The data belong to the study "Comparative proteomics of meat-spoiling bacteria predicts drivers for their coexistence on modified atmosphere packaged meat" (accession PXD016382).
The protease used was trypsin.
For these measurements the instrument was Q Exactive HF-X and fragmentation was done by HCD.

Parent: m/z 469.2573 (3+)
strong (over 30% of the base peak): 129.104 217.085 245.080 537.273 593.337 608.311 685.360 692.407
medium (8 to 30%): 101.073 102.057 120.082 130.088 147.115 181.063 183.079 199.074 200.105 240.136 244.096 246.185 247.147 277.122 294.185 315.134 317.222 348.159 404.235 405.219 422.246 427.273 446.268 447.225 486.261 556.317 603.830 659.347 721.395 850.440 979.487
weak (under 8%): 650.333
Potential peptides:
1. AQKVEEIADQFK (very strong, 99%)
Mods: none; Error: +17.9 ppm; Share of listed intensity explained: 49%; Measured neutral mass: 1404.750 Da; Residues whose order the peaks leave open: A1-Q2, K3-V4
Peak assignments:
608.311	y5
129.104	y1-H2O
537.273	y4
685.360	b6
147.115	y1
294.185	y2
102.057	Imm-E
120.082	Imm-F
315.134	internal ADQ
721.395	y6
405.219	y3-NH3
422.246	y3
200.105	b2
486.261	internal KVEE
659.347	y11-NH3++
130.088	y1-NH3
183.079	b2-NH3
556.317	b5
101.073	Imm-Q
603.830	y10++
979.487	y8
404.235	y3-H2O
427.273	b4
850.440	y7
Another precursor seems to contribute: DEVFEAVK (2+, m/z 468.74): b2 245.080, y2 246.185, y3 317.222, y4 446.268, y5 593.337, y6 692.407